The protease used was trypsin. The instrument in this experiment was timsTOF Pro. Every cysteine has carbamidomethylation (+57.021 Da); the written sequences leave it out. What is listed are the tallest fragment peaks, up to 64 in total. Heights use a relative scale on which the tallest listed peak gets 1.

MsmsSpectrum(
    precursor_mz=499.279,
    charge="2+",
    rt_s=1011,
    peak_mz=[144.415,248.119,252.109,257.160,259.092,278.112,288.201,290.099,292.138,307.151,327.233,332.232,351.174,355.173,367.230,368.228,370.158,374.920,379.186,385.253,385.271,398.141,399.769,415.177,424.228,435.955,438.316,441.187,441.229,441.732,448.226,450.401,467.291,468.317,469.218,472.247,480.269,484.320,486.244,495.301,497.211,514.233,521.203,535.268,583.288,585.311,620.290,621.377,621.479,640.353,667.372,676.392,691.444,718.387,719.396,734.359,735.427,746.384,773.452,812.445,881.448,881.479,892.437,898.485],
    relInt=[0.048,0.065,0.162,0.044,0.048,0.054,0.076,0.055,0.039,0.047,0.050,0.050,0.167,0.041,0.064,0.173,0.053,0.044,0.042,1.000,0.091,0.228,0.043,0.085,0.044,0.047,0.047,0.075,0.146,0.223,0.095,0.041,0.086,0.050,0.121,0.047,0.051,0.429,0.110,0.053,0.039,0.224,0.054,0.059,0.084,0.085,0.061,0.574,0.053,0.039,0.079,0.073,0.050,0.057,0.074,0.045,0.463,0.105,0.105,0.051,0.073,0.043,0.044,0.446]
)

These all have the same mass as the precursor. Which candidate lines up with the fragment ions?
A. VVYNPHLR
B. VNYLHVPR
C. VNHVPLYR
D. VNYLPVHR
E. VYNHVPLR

Candidate E: VYNHVPLR. The matched b and y ions number 2 for A, 2 for B, 2 for C, 2 for D and 7 for E.

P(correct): 99%
Peak annotations: 252.109 -> int(NH) | 278.112 -> int(YN) | 288.201 -> y2 | 351.174 -> int(NHV) | 368.228 -> y3-NH3 | 385.253 -> y3 | 441.229 -> y7-NH3²⁺ | 448.226 -> int(NHVP) | 467.291 -> y4-NH3 | 484.320 -> y4 | 486.244 -> a4 | 497.211 -> b4-NH3 | 514.233 -> b4 | 621.377 -> y5 | 718.387 -> y6-NH3 | 735.427 -> y6 | 881.448 -> y7-NH3 | 898.485 -> y7